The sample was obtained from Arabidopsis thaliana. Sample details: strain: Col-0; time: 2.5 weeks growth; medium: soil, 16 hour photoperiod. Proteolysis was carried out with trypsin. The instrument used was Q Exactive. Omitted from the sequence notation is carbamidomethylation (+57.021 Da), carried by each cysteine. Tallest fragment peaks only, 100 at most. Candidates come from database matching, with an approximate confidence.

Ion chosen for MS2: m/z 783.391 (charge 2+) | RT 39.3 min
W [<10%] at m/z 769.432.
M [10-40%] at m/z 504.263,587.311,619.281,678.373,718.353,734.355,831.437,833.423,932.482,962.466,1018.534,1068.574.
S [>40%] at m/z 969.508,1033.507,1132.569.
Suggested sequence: ANTFVAEVM(+15.99)SLDPR (prob. 90%)
Molecular formula: C67H108N18O23S
Matched intensity: 66%
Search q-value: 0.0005
Neutral mass: 1564.767 Da
Residues the ladder does not order: A1-F4, S10-R14
Fragment annotation: y9 (1033.507), y9-64 (969.508), y10 (1132.569), y8 (962.466), y10-64 (1068.574), y7 (833.423), y6 (734.355), y5 (587.311)